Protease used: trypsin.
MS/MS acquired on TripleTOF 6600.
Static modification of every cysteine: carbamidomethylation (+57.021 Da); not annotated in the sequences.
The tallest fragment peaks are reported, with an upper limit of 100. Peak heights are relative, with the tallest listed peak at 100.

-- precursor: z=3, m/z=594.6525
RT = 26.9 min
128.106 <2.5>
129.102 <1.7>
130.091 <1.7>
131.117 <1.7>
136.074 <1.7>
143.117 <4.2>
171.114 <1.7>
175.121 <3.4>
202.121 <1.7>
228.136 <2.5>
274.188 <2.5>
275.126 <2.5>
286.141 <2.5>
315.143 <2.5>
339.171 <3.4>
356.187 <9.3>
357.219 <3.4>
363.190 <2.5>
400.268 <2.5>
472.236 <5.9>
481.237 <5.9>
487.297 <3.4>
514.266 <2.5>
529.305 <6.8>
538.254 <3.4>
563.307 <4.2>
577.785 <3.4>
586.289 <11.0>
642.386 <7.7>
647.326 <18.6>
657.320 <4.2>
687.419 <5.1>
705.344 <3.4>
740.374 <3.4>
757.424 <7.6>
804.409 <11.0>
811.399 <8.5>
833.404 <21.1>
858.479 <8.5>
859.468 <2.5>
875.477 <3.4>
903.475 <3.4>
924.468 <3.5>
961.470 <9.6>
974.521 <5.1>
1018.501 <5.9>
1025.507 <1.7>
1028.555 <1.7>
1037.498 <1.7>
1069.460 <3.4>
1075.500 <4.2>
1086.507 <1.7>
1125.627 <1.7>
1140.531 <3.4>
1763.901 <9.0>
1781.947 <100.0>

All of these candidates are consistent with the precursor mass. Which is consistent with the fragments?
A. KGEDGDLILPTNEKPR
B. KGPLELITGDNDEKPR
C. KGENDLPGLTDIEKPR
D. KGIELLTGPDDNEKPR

C
Count the b and y ions that match: 4 for A, 4 for B, 15 for C and 4 for D.

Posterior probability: 99%
Assigned peaks: 175.121: y1; 400.268: y3; 529.305: y4; 563.307: y10(2+); 642.386: y5; 657.320: b6; 740.374: y6-NH3; 757.424: y6; 804.409: b15(2+); 811.399: b8; 858.479: y7; 924.468: b9; 1025.507: b10; 1028.555: y9; 1125.627: y10; 1140.531: b11